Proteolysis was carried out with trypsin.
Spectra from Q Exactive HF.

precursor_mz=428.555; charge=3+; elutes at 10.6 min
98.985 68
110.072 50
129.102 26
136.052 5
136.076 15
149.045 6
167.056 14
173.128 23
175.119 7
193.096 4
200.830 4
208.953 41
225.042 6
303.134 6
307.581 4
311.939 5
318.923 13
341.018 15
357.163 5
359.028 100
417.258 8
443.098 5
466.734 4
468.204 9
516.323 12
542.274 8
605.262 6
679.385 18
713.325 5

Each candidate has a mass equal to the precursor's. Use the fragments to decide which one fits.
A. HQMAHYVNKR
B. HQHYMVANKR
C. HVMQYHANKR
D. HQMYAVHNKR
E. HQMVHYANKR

Select A (HQMAHYVNKR).

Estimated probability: 90%
Fragment matches: 175.119 (y1); 417.258 (y3); 516.323 (y4); 679.385 (y5); 468.204 (b4); 605.262 (b5); 303.134 (b5++); 110.072 (H immonium); 136.076 (Y immonium)